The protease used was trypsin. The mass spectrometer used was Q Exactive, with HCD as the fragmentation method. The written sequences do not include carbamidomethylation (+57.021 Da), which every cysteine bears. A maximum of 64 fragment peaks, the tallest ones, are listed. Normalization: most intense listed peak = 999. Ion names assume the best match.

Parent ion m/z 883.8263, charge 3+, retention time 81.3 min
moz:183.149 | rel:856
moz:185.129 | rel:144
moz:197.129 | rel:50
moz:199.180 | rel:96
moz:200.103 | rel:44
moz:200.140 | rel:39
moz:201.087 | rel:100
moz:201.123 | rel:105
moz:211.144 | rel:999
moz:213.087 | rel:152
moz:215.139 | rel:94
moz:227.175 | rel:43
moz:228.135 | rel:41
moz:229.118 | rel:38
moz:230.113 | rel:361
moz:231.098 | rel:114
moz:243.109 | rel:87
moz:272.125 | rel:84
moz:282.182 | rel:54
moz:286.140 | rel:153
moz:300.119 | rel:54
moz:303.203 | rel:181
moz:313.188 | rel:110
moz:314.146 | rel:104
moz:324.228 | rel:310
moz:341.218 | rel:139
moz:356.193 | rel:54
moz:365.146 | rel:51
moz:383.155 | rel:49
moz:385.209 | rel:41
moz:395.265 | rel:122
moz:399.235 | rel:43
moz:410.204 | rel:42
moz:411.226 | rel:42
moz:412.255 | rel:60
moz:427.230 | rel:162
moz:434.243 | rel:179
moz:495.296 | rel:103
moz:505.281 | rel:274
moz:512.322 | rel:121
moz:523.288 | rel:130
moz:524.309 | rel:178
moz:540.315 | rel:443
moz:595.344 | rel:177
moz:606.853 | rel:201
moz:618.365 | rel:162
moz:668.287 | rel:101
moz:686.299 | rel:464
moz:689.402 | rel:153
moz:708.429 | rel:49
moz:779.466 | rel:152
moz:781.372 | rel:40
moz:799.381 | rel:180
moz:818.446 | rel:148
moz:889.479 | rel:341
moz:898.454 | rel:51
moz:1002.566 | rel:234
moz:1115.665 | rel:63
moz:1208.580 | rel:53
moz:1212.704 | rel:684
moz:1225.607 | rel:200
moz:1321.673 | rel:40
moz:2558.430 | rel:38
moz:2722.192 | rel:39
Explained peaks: y3 +GVK = 303.203, y4 +M = 434.243, y5 +A = 505.281, y6 +L = 618.365, y7 +A = 689.402, y8 +E = 818.446, y9 +A = 889.479, y10 +I = 1002.566, y12 +PL = 1212.704, y12^2 = 606.853, b2 +LA = 185.129, b3 +Q = 313.188, b4 +N = 427.230, b5 +L = 540.315, b12 = 1225.607, b4-17 = 410.204, b5-17 = 523.288, b12-17 = 1208.580, b13-17 = 1321.673, a4 = 399.235, a5 = 512.322, int(AEA) = 272.125, int(LGD) = 286.140, int(PDS) = 300.119, int(AQN) = 314.146, int(PLI) = 324.228, int(QNL) = 356.193, int(GDLV) = 385.209, int(PLIA) = 395.265, int(PLIAE) = 524.309, int(PLIAEA) = 595.344
Sequences that fit:
1. LAQNLPDSTLGDLVPLIAEALAMGVK, probability 0.99
Mods: none; Formula: C118H201N29O37S; Explained intensity: 52%; Cleavages seen: 14 of 25; Peptide ends: one end was not made by the enzyme; Residues whose order the peaks leave open: L1-A2, P6-D12, L13-V14, P15-L16, G24-K26